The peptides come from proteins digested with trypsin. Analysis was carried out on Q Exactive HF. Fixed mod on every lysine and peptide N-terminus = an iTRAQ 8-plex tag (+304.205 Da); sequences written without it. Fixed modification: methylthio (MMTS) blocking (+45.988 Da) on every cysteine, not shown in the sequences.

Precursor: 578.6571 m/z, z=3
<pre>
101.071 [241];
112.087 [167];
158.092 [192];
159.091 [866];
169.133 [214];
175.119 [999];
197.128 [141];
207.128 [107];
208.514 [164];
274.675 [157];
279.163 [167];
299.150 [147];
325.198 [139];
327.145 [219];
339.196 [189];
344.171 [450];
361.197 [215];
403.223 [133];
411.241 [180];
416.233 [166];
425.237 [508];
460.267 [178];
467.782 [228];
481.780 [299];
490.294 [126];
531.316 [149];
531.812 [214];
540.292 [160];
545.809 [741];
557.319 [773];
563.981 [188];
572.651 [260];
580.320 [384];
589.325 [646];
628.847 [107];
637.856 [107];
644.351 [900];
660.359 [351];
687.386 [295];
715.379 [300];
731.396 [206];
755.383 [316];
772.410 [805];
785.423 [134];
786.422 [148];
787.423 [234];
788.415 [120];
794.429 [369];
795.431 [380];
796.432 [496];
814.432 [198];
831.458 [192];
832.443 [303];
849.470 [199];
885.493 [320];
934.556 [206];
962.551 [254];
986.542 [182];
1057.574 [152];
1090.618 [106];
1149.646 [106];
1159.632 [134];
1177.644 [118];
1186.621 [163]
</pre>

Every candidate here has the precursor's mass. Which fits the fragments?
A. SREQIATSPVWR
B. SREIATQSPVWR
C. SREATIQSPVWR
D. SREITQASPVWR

Candidate C. Tally of matched b and y ions: 17 for A, 19 for B, 23 for C and 17 for D.

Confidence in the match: 0.99
Peak annotations: imm Q (101.071) | imm R-NH3 (112.087) | y1-NH3+ (158.092) | imm W (159.091) | PV-CO internal (169.133) | y1+ (175.119) | PV internal (197.128) | b2++ (274.675) | y4++ (279.163) | b3++ (339.196) | y2-NH3+ (344.171) | y2+ (361.197) | b5-H2O++ (416.233) | b5++ (425.237) | y3+ (460.267) | b6++ (481.780) | b2-NH3+ (531.316) | y4-NH3+ (540.292) | b7++ (545.809) | y4+ (557.319) | p-H2O+++ (572.651) | b8-H2O++ (580.320) | b8++ (589.325) | b9-H2O++ (628.847) | b9++ (637.856) | y5+ (644.351) | b3-NH3+ (660.359) | b10++ (687.386) | b4-NH3+ (731.396) | y6-NH3+ (755.383) | y6+ (772.410) | b5-H2O+ (831.458) | b5-NH3+ (832.443) | b5+ (849.470) | y7+ (885.493) | a6+ (934.556) | b6+ (962.551) | y8+ (986.542) | y9+ (1057.574) | b7+ (1090.618) | a8+ (1149.646) | b8-H2O+ (1159.632) | b8+ (1177.644) | y10+ (1186.621)